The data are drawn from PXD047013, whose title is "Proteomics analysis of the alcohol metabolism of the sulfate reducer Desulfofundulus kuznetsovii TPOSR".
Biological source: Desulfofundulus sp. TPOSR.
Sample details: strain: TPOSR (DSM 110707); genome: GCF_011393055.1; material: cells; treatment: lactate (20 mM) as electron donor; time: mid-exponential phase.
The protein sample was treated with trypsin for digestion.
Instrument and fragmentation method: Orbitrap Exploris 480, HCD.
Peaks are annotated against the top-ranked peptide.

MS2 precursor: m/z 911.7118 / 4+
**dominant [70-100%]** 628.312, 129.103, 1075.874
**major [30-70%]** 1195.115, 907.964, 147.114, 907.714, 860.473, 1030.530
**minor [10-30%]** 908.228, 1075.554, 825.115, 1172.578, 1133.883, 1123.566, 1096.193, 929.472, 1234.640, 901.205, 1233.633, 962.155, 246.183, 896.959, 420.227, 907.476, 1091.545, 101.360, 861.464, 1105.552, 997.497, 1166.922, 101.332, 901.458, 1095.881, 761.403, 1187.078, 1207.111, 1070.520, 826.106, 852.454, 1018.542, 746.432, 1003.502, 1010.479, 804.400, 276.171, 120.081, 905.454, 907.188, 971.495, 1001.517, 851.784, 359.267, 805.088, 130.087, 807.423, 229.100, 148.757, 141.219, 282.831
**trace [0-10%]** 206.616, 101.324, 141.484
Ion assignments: y1 147.114, y2 246.183, y3 359.267, y7 746.432, y8 860.473, y11^2 628.312, y23^3 851.784, y29^3 1075.554, y31^3 1123.566, y32^3 1172.578, b2 276.171, b4 420.227, b7 761.403, b10 1091.545, b19^2 1030.530, b22^2 1195.115, b27^3 1010.479, b30^3 1095.881, y1-H2O 129.103, y1-NH3 130.087, y16-NH3^2 905.454, b23-H2O^2 1234.640, precursor-H2O^4 907.188, immonium F 120.081
Putative peptide: KFGSPMITNDGVTIAREIELTDPFENMGAQLVK + a sodium ion in place of a proton (+21.982 Da) (site open)
How sure: 40%
Neutral mass: 3642.818 Da